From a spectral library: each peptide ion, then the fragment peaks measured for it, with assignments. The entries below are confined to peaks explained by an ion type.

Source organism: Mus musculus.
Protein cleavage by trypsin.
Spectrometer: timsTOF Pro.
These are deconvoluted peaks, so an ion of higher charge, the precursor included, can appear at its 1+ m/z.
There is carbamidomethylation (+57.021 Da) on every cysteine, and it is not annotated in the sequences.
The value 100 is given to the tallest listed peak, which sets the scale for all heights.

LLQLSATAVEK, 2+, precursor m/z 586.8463
705.375, Intensität 100 [y7]
818.459, Intensität 29 [y8]
946.518, Intensität 29 [y9]
547.306, Intensität 21 [y5]
618.344, Intensität 17 [y6]
446.259, Intensität 15 [y4]
355.231, Intensität 9 [b3]
800.440, Intensität 8 [y8-H2O]
687.361, Intensität 7 [y7-H2O]
928.510, Intensität 6 [y9-H2O]
276.153, Intensität 6 [y2]
1059.600, Intensität 5 [y10]
P(correct): 0.99